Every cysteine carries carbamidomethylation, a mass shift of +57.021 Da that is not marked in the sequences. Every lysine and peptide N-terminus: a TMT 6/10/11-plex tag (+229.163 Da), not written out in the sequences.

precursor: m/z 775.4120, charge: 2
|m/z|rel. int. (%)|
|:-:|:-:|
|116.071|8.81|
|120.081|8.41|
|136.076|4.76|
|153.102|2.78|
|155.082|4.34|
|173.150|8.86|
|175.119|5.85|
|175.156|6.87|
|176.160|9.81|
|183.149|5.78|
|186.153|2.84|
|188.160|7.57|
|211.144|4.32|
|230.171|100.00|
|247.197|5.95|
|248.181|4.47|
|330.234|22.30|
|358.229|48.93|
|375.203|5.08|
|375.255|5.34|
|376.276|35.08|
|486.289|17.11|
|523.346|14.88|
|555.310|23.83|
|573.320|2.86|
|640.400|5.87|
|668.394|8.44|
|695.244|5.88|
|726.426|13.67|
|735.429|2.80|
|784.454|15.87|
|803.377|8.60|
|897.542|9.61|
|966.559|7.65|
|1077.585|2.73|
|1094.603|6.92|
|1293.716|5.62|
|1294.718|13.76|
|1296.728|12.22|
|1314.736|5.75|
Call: QQS[+79.9663]LGGFFK (confidence 99%)
PTMs: phosphorylation on S3
Elemental formula: C63[13C]8H111N14[15N]2O20P
Monoisotopic mass: 1548.8107 Da
Error: -0.8 ppm
Explained intensity: 67%
Cleavages seen: 6 of 8
Protein match: Breast carcinoma-amplified sequence 1 (BCAS1, O75363)
Position in protein: 550-558
Organism: Homo sapiens
Measured neutral mass: 1548.809 Da
Residues the ladder does not order: G5-F7
Identified fragments:
120.081: imm(F)
230.171: whole tag
330.234: a1
358.229: b1
375.203: int. LGGF
376.276: y1
486.289: b2
523.346: y2
555.310: b3-H3PO4
668.394: b4-H3PO4
726.426: precursor-H3PO4 2+
784.454: y5
897.542: y6
966.559: y7-H3PO4

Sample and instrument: The sample derives from Homo sapiens. Recorded for this sample: strain: MCF-7; material: cells; mixed conditions: estrogen; estrogen plus rapamycin. Tandem mass spectra were obtained on Q Exactive.